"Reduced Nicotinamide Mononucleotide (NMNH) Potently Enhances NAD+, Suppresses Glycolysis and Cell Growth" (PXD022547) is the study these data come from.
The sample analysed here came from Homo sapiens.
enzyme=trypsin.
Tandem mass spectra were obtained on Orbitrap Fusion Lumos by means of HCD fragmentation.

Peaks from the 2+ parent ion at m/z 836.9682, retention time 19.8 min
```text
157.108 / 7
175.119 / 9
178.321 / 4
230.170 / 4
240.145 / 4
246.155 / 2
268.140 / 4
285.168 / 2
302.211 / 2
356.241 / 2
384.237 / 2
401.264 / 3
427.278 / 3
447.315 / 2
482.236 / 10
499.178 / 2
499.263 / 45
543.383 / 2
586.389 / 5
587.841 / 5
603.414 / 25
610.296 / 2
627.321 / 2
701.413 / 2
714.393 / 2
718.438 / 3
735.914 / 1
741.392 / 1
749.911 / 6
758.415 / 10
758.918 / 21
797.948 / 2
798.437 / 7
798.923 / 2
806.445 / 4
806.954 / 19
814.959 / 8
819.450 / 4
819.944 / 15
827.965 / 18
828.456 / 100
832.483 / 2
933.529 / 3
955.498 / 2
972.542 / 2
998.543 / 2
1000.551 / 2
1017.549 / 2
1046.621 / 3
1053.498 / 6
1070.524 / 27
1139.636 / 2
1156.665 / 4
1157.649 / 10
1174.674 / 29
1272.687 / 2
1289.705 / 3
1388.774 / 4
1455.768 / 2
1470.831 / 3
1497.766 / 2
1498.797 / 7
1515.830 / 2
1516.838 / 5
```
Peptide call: RQVDQLTNDK(tmt)AR
Posterior probability: 99%
Formula: C66[13C]4H122N23[15N]O23; Error: -0.0 ppm; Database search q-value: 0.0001; Source protein: Vimentin (VIM, P08670); Protein positions: 159-170; Organism: Homo sapiens; Measured neutral mass: 1671.922 Da
Fragment matches:
ion	m/z
y1-H2O	157.108
y1	175.119
whole tag	230.170
y2	246.155
b2-NH3	268.140
b2	285.168
a3	356.241
b3	384.237
b4-NH3	482.236
b4	499.263
y3-NH3	586.389
y8 2+	587.841
y3	603.414
b5-NH3	610.296
b5	627.321
y4-NH3	701.413
b10 2+	714.393
y4	718.438
b11-NH3 2+	741.392
b11 2+	749.911
y11 2+	758.918
precursor-H2O 2+	827.965
precursor-NH3 2+	828.456
y5	832.483
y6	933.529
b8	955.498
y7	1046.621
b9-NH3	1053.498
b9	1070.524
y8-H2O	1156.665
y8-NH3	1157.649
y8	1174.674
y9-NH3	1272.687
y9	1289.705
y10	1388.774
y11	1516.838